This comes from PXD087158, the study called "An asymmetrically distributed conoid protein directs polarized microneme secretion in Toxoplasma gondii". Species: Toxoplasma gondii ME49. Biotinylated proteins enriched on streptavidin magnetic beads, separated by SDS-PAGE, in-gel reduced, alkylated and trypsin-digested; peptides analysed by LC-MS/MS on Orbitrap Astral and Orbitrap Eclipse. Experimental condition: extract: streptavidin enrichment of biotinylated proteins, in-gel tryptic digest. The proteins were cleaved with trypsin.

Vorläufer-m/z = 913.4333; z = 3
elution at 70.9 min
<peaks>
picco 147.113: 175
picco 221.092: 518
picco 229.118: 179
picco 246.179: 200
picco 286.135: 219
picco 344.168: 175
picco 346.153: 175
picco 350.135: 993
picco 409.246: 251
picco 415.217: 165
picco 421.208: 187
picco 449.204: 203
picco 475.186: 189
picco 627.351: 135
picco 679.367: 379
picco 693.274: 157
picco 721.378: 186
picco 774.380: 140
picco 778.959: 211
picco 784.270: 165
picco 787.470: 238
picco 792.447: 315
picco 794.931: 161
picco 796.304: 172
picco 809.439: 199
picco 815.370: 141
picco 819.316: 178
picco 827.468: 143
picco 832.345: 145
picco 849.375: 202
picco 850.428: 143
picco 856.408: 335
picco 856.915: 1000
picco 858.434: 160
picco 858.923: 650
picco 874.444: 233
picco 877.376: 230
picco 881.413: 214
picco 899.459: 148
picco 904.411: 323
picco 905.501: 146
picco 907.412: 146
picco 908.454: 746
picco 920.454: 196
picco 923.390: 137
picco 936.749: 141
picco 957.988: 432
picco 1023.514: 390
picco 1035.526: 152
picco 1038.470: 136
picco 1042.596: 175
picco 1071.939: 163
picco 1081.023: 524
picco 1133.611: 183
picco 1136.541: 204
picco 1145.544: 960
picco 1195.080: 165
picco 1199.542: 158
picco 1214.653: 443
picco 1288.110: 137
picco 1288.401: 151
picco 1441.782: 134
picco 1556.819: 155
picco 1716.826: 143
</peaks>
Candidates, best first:
#1 YGEVEDMVVC[Carbamidomethyl]DNIGDHIIGNVYVK, probability 99%
PTMs: carbamidomethylation on C10
Formula: C119H184N30O40S2
Calculated monoisotopic mass: 2737.2728 Da
Explained intensity: 52%
Bonds covered: 16 of 23
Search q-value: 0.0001
Taxon: Toxoplasma gondii
Observed mass: 2737.278 Da
Stretches of unproven order: N12-I13, G14-D15, H16-V21
Peaks accounted for: 147.113 -> y1; 221.092 -> b2; 229.118 -> EV internal; 246.179 -> y2; 350.135 -> b3; 409.246 -> y3; 421.208 -> a4; 449.204 -> b4; 475.186 -> VEDM internal; 693.274 -> b6; 858.923 -> y15++; 899.459 -> y16-H2O++; 908.454 -> y16++; 923.390 -> b8; 957.988 -> y17++; 1023.514 -> y18++; 1042.596 -> y9; 1081.023 -> y19++; 1136.541 -> y20-H2O++; 1145.544 -> y20++; 1195.080 -> y21++; 1214.653 -> y11; 1288.110 -> y23++; 1441.782 -> y13; 1556.819 -> y14; 1716.826 -> y15